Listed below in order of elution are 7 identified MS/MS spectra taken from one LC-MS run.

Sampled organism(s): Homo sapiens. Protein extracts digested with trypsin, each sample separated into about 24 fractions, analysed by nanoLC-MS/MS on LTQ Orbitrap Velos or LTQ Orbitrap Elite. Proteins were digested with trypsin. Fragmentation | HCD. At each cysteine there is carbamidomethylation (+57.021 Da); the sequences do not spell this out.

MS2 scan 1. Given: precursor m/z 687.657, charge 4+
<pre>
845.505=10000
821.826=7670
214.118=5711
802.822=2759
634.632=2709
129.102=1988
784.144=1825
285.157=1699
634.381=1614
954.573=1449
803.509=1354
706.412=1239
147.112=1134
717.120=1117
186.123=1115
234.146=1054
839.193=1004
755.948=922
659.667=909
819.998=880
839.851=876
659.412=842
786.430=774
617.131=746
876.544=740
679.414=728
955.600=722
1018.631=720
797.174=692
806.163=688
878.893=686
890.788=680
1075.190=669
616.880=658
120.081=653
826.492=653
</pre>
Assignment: GGVAGGSILKGVLKVGQEIEVRPGIVSK 90%
Modifications: none
Explained peaks:
<pre>
845.505=10000 y25+++
821.826=7670 y24+++
214.118=5711 b3+
802.822=2759 y23+++
634.632=2709 y25++++ iso1
129.102=1988 y1-H2O+
784.144=1825 ?
285.157=1699 b4+
634.381=1614 y25++++
954.573=1449 y18++
803.509=1354 ?
706.412=1239 y13++
147.112=1134 y1+
717.120=1117 y20+++
186.123=1115 a3+
234.146=1054 y2+
839.193=1004 ?
755.948=922 ?
659.667=909 ?
819.998=880 ?
839.851=876 ?
659.412=842 ?
786.430=774 ?
617.131=746 ?
876.544=740 ?
679.414=728 y19+++
955.600=722 ?
1018.631=720 y19++
797.174=692 ?
806.163=688 ?
878.893=686 ?
890.788=680 ?
1075.190=669 ?
616.880=658 ?
120.081=653 ?
826.492=653 ?
</pre>

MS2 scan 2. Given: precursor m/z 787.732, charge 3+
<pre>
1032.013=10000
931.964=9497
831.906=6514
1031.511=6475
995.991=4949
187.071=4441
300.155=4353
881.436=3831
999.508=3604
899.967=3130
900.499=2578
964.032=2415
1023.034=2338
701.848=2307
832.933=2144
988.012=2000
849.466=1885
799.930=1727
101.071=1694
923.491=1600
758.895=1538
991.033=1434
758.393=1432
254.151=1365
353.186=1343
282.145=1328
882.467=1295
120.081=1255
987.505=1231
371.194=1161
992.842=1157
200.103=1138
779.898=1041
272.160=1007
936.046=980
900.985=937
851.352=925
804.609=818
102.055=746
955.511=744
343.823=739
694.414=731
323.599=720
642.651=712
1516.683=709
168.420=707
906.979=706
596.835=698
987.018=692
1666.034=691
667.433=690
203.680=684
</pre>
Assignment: EGIAQTVFLGLNRSDYM[Oxidation]FQR 90%
Modifications: oxidation on M17
Explained peaks:
<pre>
1032.013=10000 y17++ iso1
931.964=9497 y15++
831.906=6514 y13++
1031.511=6475 y17++
995.991=4949 y16++
187.071=4441 b2+
300.155=4353 b3+
881.436=3831 y14++
999.508=3604 b10-NH3+
899.967=3130 y15-CH4SO++
900.499=2578 ?
964.032=2415 ?
1023.034=2338 ?
701.848=2307 ?
832.933=2144 ?
988.012=2000 ?
849.466=1885 ?
799.930=1727 ?
101.071=1694 immonium Q
923.491=1600 ?
758.895=1538 ?
991.033=1434 ?
758.393=1432 ?
254.151=1365 ?
353.186=1343 ?
282.145=1328 b3-H2O+
882.467=1295 ?
120.081=1255 immonium F
987.505=1231 ?
371.194=1161 b4+
992.842=1157 ?
200.103=1138 internal-AQ
779.898=1041 ?
272.160=1007 a3+
936.046=980 ?
900.985=937 ?
851.352=925 ?
804.609=818 ?
102.055=746 a1+
955.511=744 ?
343.823=739 ?
694.414=731 ?
323.599=720 ?
642.651=712 ?
1516.683=709 ?
168.420=707 ?
906.979=706 ?
596.835=698 ?
987.018=692 ?
1666.034=691 ?
667.433=690 ?
203.680=684 ?
</pre>

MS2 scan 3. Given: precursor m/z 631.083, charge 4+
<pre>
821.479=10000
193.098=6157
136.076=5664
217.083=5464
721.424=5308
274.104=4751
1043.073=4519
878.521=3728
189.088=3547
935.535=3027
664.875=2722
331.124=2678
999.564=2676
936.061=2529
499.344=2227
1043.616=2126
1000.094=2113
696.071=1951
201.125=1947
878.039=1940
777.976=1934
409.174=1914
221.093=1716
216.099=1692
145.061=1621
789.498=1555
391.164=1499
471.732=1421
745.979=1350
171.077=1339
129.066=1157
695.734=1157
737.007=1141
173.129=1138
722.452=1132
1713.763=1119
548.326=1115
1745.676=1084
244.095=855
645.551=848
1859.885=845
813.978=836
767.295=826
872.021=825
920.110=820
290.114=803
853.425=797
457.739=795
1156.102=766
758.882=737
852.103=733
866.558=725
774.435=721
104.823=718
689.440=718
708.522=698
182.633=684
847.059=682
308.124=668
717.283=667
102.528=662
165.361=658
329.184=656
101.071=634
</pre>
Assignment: TDGYSGADISIIVRDALM[Oxidation]QPVRK 99%
Modifications: oxidation on M18
Explained peaks:
<pre>
821.479=10000 y14++
193.098=6157 internal-GY-CO
136.076=5664 immonium Y
217.083=5464 b2+
721.424=5308 y12++
274.104=4751 b3+
1043.073=4519 y19++
878.521=3728 ?
189.088=3547 a2+
935.535=3027 y16++
664.875=2722 y11++
331.124=2678 internal-SGAD
999.564=2676 y18++
936.061=2529 ?
499.344=2227 y4+
1043.616=2126 ?
1000.094=2113 ?
696.071=1951 y19+++ iso1
201.125=1947 internal-IS
878.039=1940 ?
777.976=1934 y13++
409.174=1914 ?
221.093=1716 internal-GY
216.099=1692 internal-SGA
145.061=1621 internal-SG
789.498=1555 ?
391.164=1499 ?
471.732=1421 ?
745.979=1350 ?
171.077=1339 ?
129.066=1157 internal-GA
695.734=1157 y19+++
737.007=1141 ?
173.129=1138 internal-IS-CO
722.452=1132 ?
1713.763=1119 ?
548.326=1115 ?
1745.676=1084 ?
244.095=855 internal-GAD
645.551=848 ?
1859.885=845 ?
813.978=836 ?
767.295=826 b8+
872.021=825 ?
920.110=820 ?
290.114=803 internal-GYS-H2O
853.425=797 ?
457.739=795 ?
1156.102=766 ?
758.882=737 ?
852.103=733 ?
866.558=725 ?
774.435=721 y6+
104.823=718 ?
689.440=718 ?
708.522=698 ?
182.633=684 ?
847.059=682 ?
308.124=668 internal-GYS
717.283=667 ?
102.528=662 ?
165.361=658 ?
329.184=656 ?
101.071=634 immonium Q
</pre>

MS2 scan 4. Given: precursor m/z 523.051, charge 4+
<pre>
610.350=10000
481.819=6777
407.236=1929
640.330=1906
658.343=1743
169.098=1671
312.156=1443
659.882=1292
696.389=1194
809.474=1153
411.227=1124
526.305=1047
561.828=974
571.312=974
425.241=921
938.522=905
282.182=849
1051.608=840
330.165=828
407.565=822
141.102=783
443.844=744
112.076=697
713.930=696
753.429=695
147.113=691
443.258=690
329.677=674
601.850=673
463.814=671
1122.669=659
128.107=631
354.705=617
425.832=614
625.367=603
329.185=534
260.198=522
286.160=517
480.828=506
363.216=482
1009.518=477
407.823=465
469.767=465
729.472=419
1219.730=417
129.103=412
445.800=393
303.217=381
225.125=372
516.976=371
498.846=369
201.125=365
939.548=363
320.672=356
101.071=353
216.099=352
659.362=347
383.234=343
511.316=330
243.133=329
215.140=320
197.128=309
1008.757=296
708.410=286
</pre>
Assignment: [Acetyl]-ISSIQSIVPALEIANAHRK 99%
Modifications: acetylation on the N-terminus
Explained peaks:
<pre>
610.350=10000 y11++
481.819=6777 ?
407.236=1929 y11+++
640.330=1906 b6-H2O+
658.343=1743 b6+
169.098=1671 internal-PA
312.156=1443 b3-H2O+
659.882=1292 y12++
696.389=1194 y6+
809.474=1153 y7+
411.227=1124 internal-PALE
526.305=1047 y9++
561.828=974 y10++
571.312=974 b5+
425.241=921 b4-H2O+
938.522=905 y8+
282.182=849 internal-PAL
1051.608=840 y9+
330.165=828 b3+
407.565=822 ?
141.102=783 internal-PA-CO
443.844=744 ?
112.076=697 ?
713.930=696 ?
753.429=695 ?
147.113=691 y1+
443.258=690 b4+
329.677=674 ?
601.850=673 ?
463.814=671 ?
1122.669=659 ?
128.107=631 a1+
354.705=617 ?
425.832=614 ?
625.367=603 ?
329.185=534 internal-SIQ
260.198=522 ?
286.160=517 ?
480.828=506 ?
363.216=482 ?
1009.518=477 ?
407.823=465 ?
469.767=465 y8++
729.472=419 ?
1219.730=417 ?
129.103=412 y1-H2O+
445.800=393 ?
303.217=381 y2+
225.125=372 b2-H2O+
516.976=371 ?
498.846=369 ?
201.125=365 internal-SI
939.548=363 ?
320.672=356 ?
101.071=353 immonium Q
216.099=352 internal-QS
659.362=347 ?
383.234=343 ?
511.316=330 y4+
243.133=329 b2+
215.140=320 a2+
197.128=309 internal-VP
1008.757=296 ?
708.410=286 ?
</pre>

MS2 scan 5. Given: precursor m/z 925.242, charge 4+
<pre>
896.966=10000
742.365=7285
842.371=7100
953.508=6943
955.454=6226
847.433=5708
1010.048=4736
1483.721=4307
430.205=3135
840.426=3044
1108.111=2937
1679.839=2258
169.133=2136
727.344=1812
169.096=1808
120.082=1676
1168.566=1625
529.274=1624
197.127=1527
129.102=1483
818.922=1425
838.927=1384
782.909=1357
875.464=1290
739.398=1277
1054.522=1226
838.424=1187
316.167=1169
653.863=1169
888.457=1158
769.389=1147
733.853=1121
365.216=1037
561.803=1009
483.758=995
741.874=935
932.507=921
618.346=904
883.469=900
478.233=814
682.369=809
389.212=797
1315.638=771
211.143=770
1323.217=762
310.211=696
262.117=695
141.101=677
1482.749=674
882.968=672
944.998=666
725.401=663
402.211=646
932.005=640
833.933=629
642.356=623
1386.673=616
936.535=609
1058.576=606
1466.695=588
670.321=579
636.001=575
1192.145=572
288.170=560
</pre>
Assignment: GVPLYRHIADLAGNSEVILPVPAFNVIN[Deamidated]GGSHAGNK 99%
Modifications: deamidation on N28
Explained peaks:
<pre>
896.966=10000 b17++
742.365=7285 y15++
842.371=7100 y9+
953.508=6943 b18++
955.454=6226 y10+
847.433=5708 b16++
1010.048=4736 b19++
1483.721=4307 y15+
430.205=3135 internal-PAFN
840.426=3044 y17++
1108.111=2937 b21++
1679.839=2258 y17+
169.133=2136 internal-VP-CO
727.344=1812 y8+
169.096=1808 internal-PA
120.082=1676 immonium F
1168.566=1625 y12+
529.274=1624 internal-PAFNV
197.127=1527 internal-VP
129.102=1483 a2+
818.922=1425 ?
838.927=1384 b16-NH3++
782.909=1357 b15++
875.464=1290 ?
739.398=1277 b14++
1054.522=1226 y11+
838.424=1187 b16-H2O++
316.167=1169 internal-PAF
653.863=1169 b12++
888.457=1158 b17-NH3++
769.389=1147 ?
733.853=1121 y15-NH3++
365.216=1037 internal-PVPA
561.803=1009 b10++
483.758=995 ?
741.874=935 ?
932.507=921 ?
618.346=904 b11++
883.469=900 ?
478.233=814 y10++
682.369=809 b13++
389.212=797 y4+
1315.638=771 y13+
211.143=770 internal-PL
1323.217=762 ?
310.211=696 internal-VPL
262.117=695 internal-FN
141.101=677 internal-PA-CO
1482.749=674 ?
882.968=672 ?
944.998=666 b18-NH3++
725.401=663 ?
402.211=646 ?
932.005=640 ?
833.933=629 ?
642.356=623 internal-PAFNVI
1386.673=616 y14+
936.535=609 b8+
1058.576=606 b20++
1466.695=588 y15-NH3+
670.321=579 y7+
636.001=575 b18+++
1192.145=572 b23++
288.170=560 ?
</pre>

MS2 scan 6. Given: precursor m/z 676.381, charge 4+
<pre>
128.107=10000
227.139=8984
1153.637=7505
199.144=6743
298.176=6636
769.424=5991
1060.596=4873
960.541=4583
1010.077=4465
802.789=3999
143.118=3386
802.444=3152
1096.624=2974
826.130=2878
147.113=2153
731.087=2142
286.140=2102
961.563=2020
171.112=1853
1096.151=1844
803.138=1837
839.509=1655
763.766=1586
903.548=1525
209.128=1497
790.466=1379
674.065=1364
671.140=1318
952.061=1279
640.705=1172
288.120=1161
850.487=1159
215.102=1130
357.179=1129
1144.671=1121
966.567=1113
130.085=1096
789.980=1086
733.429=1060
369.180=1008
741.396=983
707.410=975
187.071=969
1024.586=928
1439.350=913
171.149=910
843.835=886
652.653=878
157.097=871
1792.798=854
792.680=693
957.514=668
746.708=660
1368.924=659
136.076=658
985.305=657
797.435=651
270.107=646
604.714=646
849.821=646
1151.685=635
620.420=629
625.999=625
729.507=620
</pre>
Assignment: [Acetyl]-LAAVDATVNQVLASRYGIRGFPTIK 90%
Modifications: acetylation on the N-terminus
Explained peaks:
<pre>
128.107=10000 a1+
227.139=8984 b2+
1153.637=7505 y21++
199.144=6743 a2+
298.176=6636 b3+
769.424=5991 y21+++
1060.596=4873 y19++
960.541=4583 y17++
1010.077=4465 y18++
802.789=3999 ?
143.118=3386 internal-AV-CO
802.444=3152 y22+++
1096.624=2974 ?
826.130=2878 y23+++
147.113=2153 y1+
731.087=2142 y20+++
286.140=2102 internal-AVD
961.563=2020 ?
171.112=1853 internal-AV
1096.151=1844 ?
803.138=1837 ?
839.509=1655 y15++
763.766=1586 ?
903.548=1525 ?
209.128=1497 b2-H2O+
790.466=1379 ?
674.065=1364 ?
671.140=1318 ?
952.061=1279 ?
640.705=1172 y17+++
288.120=1161 internal-DAT
850.487=1159 ?
215.102=1130 internal-VD
357.179=1129 internal-AAVD
1144.671=1121 ?
966.567=1113 ?
130.085=1096 y1-NH3+
789.980=1086 ?
733.429=1060 y13++
369.180=1008 ?
741.396=983 ?
707.410=975 y19+++
187.071=969 internal-DA
1024.586=928 ?
1439.350=913 ?
171.149=910 ?
843.835=886 ?
652.653=878 ?
157.097=871 ?
1792.798=854 ?
792.680=693 ?
957.514=668 ?
746.708=660 ?
1368.924=659 ?
136.076=658 immonium Y
985.305=657 ?
797.435=651 ?
270.107=646 internal-DAT-H2O
604.714=646 ?
849.821=646 y24+++
1151.685=635 ?
620.420=629 ?
625.999=625 ?
729.507=620 ?
</pre>

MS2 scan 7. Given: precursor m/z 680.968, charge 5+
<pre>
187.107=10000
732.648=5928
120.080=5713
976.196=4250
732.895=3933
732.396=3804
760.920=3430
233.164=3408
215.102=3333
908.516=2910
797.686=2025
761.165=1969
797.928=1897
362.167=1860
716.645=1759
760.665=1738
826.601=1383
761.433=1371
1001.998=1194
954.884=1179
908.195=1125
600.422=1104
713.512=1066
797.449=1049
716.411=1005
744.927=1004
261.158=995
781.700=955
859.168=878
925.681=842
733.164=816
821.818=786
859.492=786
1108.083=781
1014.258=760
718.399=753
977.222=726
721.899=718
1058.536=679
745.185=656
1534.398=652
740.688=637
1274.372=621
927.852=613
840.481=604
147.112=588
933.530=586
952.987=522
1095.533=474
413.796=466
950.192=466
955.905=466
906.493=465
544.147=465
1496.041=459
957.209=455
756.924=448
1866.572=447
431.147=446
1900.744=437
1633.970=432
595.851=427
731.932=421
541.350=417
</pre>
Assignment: DVFLGM[Oxidation]FLYEYARRHPDYSVVLLLRLAK 90%
Modifications: oxidation on M6
Explained peaks:
<pre>
187.107=10000 a2+
732.648=5928 ?
120.080=5713 immonium F
976.196=4250 y24+++
732.895=3933 ?
732.396=3804 ?
760.920=3430 ?
233.164=3408 ?
215.102=3333 b2+
908.516=2910 ?
797.686=2025 ?
761.165=1969 ?
797.928=1897 ?
362.167=1860 b3+
716.645=1759 ?
760.665=1738 ?
826.601=1383 y7+
761.433=1371 ?
1001.998=1194 ?
954.884=1179 ?
908.195=1125 y22+++
600.422=1104 y5+
713.512=1066 y6+
797.449=1049 ?
716.411=1005 ?
744.927=1004 ?
261.158=995 ?
781.700=955 ?
859.168=878 y21+++
925.681=842 ?
733.164=816 ?
821.818=786 ?
859.492=786 ?
1108.083=781 ?
1014.258=760 ?
718.399=753 ?
977.222=726 ?
721.899=718 ?
1058.536=679 ?
745.185=656 ?
1534.398=652 ?
740.688=637 ?
1274.372=621 ?
927.852=613 ?
840.481=604 ?
147.112=588 y1+
933.530=586 ?
952.987=522 ?
1095.533=474 ?
413.796=466 y7++
950.192=466 ?
955.905=466 ?
906.493=465 ?
544.147=465 ?
1496.041=459 ?
957.209=455 y23+++
756.924=448 ?
1866.572=447 ?
431.147=446 ?
1900.744=437 ?
1633.970=432 ?
595.851=427 ?
731.932=421 ?
541.350=417 ?
</pre>